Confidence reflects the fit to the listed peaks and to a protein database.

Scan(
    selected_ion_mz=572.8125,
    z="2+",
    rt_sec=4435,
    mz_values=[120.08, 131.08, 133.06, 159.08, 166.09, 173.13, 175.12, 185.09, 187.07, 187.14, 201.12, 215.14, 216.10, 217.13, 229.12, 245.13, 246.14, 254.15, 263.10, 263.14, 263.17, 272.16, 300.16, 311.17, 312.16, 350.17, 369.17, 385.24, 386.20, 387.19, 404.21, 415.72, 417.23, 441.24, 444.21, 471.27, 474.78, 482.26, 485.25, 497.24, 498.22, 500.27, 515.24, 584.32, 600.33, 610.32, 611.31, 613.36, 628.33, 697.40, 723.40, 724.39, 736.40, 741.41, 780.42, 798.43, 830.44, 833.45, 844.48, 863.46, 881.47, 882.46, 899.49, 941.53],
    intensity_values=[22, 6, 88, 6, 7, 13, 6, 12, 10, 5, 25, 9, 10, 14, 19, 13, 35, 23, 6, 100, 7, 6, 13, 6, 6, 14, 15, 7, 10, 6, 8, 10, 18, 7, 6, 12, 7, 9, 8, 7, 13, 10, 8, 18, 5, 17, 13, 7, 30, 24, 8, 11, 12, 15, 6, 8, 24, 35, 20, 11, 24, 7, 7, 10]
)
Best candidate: QSLGELIGTLN [0.99]
Modifications: none
Elemental formula: C49H85N13O18
Precursor error: -2.7 ppm
Intensity explained: 54%
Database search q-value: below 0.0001
Taxon: Homo sapiens
Observed mass: 1143.610 Da
Residues whose order the peaks leave open: Q1-S2, L3-G4
Labelled peaks:
* 133.06 = y1
* 246.14 = y2
* 404.21 = y4
* 216.10 = b2
* 386.20 = b4
* 515.24 = b5
* 628.33 = b6
* 741.41 = b7
* 798.43 = b8
* 899.49 = b9
* 229.12 = y2-NH3
* 387.19 = y4-NH3
* 500.27 = y5-NH3
* 311.17 = b3-H2O
* 312.16 = b3-NH3
* 369.17 = b4-NH3
* 497.24 = b5-H2O
* 498.22 = b5-NH3
* 610.32 = b6-H2O
* 611.31 = b6-NH3
* 723.40 = b7-H2O
* 724.39 = b7-NH3
* 780.42 = b8-H2O
* 881.47 = b9-H2O
* 882.46 = b9-NH3
* 600.33 = a6
* 131.08 = internal GT-CO
* 159.08 = internal GT
* 173.13 = internal SL-CO
* 187.07 = internal GE
* 187.14 = internal TL-CO
* 201.12 = internal SL
* 215.14 = internal TL
* 254.15 = internal IGT-H2O
* 272.16 = internal IGT
* 300.16 = internal LGE
* 385.24 = internal LIGT

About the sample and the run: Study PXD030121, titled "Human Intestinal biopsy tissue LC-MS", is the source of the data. The sample was sourced from Homo sapiens. Digestion: trypsin. The instrument in this experiment was Orbitrap Exploris 480; ions were fragmented by HCD.